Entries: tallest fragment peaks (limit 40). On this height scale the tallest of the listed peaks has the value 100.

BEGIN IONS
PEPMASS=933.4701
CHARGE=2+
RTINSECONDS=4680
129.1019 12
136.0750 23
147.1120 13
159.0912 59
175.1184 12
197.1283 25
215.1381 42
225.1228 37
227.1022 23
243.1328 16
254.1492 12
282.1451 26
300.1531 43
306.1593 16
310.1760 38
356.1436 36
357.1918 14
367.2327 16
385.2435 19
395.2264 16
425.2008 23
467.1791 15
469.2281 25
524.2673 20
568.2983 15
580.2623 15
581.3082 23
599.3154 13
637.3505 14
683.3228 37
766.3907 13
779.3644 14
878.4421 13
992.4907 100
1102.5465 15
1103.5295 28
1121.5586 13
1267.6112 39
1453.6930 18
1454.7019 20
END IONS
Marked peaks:
- 147.1120: y1
- 310.1760: y2
- 425.2008: y3
- 524.2673: y4
- 637.3505: y5
- 766.3907: y6
- 992.4907: y8
- 1267.6112: y10
- 1453.6930: y11
- 243.1328: b2
- 300.1531: b3
- 599.3154: b5
- 129.1019: y1-H2O
- 1102.5465: y9-H2O
- 1103.5295: y9-NH3
- 225.1228: b2-H2O
- 282.1451: b3-H2O
- 395.2264: b4-H2O
- 581.3082: b5-H2O
- 215.1381: a2
- 227.1022: PE internal
- 356.1436: PEE internal
- 357.1918: GLW internal
- 469.2281: PEEL internal
- 568.2983: PEELV internal
- 683.3228: PEELVD internal
- 136.0750: imm(Y)
- 159.0912: imm(W)
- 1454.7019: y11 iso1
Top hit: EIGLWFQPEELVDYK
Posterior probability: 0.99
PTMs: none; Formula: C89H128N18O26; Precursor error: +0.5 ppm; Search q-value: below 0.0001; Observed mass: 1864.926 Da; Order not shown by the fragments: E1-I2, F6-Q7, P8-E9

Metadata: The sample comes from Canis lupus familiaris. Conditions of this sample: strain: MDCK; material: cells; genotype: FLAG-tagged ASK1 stable expression with tetracycline-inducible Scrib shRNA; extract: biotin switch, anti-FLAG immunoprecipitation of ASK1, trypsin digest. Proteins were subjected to digestion with trypsin. Acquisition instrument: Q Exactive.